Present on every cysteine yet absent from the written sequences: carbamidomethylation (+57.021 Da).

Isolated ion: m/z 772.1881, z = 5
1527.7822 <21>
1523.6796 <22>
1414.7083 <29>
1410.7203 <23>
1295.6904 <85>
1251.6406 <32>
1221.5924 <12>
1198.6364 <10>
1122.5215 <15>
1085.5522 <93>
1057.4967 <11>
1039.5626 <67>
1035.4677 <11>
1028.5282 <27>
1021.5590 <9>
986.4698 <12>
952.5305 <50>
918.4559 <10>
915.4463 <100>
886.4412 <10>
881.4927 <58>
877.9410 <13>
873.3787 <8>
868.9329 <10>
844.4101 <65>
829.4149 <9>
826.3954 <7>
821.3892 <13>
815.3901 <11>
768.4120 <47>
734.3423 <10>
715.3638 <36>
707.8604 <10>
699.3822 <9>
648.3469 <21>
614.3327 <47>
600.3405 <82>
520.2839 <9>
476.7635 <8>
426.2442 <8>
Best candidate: KGEWLPGLASPDYLTGSLAGDNGFDPLGLAEDPENLK (prob. 0.99)
PTMs: none; Calculated monoisotopic mass: 3855.8843 Da; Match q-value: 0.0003; Organism: Arabidopsis thaliana; Neutral mass: 3855.904 Da
Fragment ions:
mz,ion
476.7635,b9++
520.2839,b10++
600.3405,y5
614.3327,b5
648.3469,y12++
707.8604,b13++
715.3638,y6
768.4120,b7
826.3954,y7-H2O
844.4101,y7
877.9410,b17-H2O++
881.4927,b8
915.4463,y8
952.5305,b9
986.4698,y19++
1021.5590,b10-H2O
1028.5282,y9
1039.5626,b10
1085.5522,y10
1198.6364,y11
1251.6406,b12
1295.6904,y12
1410.7203,y13
1414.7083,b13
1527.7822,b14

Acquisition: The biological source of the sample is Arabidopsis thaliana. Conditions of this sample: strain: Col-0; time: 2.5 weeks growth; medium: soil, 16 hour photoperiod. Digestion of the proteins employed trypsin. Recorded on Q Exactive.